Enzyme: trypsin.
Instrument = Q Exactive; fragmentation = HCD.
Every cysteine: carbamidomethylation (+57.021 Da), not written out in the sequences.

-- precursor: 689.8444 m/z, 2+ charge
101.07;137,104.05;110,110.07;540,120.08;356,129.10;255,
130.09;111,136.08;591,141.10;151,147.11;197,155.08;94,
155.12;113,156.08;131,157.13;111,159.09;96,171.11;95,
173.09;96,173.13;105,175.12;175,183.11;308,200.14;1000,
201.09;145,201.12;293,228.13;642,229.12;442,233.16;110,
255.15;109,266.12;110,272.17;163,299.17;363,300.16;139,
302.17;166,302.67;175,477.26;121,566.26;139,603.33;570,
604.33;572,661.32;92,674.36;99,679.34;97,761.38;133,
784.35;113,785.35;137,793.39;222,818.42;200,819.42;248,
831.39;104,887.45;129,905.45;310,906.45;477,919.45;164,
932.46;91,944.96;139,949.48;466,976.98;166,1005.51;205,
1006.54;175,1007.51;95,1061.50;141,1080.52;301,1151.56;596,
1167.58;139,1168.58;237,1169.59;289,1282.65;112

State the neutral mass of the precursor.
Take the m/z, subtract 1.00728, multiply what remains by 2, and you get 1377.674 Da.

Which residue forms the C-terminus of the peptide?
Lysine, K.

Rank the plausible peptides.
NIAMGVNLNSMSK (prob. 0.99)

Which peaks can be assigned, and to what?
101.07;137 [unassigned],104.05;110 [imm. M],110.07;540 [unassigned],120.08;356 [unassigned],129.10;255 [y1-H2O],
130.09;111 [y1-NH3],136.08;591 [unassigned],141.10;151 [unassigned],147.11;197 [y1],155.08;94 [unassigned],
155.12;113 [unassigned],156.08;131 [unassigned],157.13;111 [unassigned],159.09;96 [unassigned],171.11;95 [unassigned],
173.09;96 [unassigned],173.13;105 [unassigned],175.12;175 [unassigned],183.11;308 [unassigned],200.14;1000 [a2],
201.09;145 [unassigned],201.12;293 [unassigned],228.13;642 [b2],229.12;442 [unassigned],233.16;110 [unassigned],
255.15;109 [unassigned],266.12;110 [unassigned],272.17;163 [unassigned],299.17;363 [b3],300.16;139 [unassigned],
302.17;166 [unassigned],302.67;175 [unassigned],477.26;121 [unassigned],566.26;139 [y5],603.33;570 [unassigned],
604.33;572 [unassigned],661.32;92 [unassigned],674.36;99 [unassigned],679.34;97 [y6],761.38;133 [unassigned],
784.35;113 [unassigned],785.35;137 [unassigned],793.39;222 [y7],818.42;200 [unassigned],819.42;248 [unassigned],
831.39;104 [unassigned],887.45;129 [unassigned],905.45;310 [unassigned],906.45;477 [unassigned],919.45;164 [unassigned],
932.46;91 [y9-NH3],944.96;139 [unassigned],949.48;466 [y9],976.98;166 [unassigned],1005.51;205 [unassigned],
1006.54;175 [unassigned],1007.51;95 [unassigned],1061.50;141 [unassigned],1080.52;301 [y10],1151.56;596 [y11],
1167.58;139 [unassigned],1168.58;237 [unassigned],1169.59;289 [unassigned],1282.65;112 [unassigned]
Probable co-eluting peptide: LDAAM(+15.99)AGHIYVSGSAPSFPR (3+), giving 175.12 is y1, 229.12 is b2, 272.17 is y2, 300.16 is b3, 603.33 is y5, 818.42 is y8, 905.45 is y9, 1167.58 is y11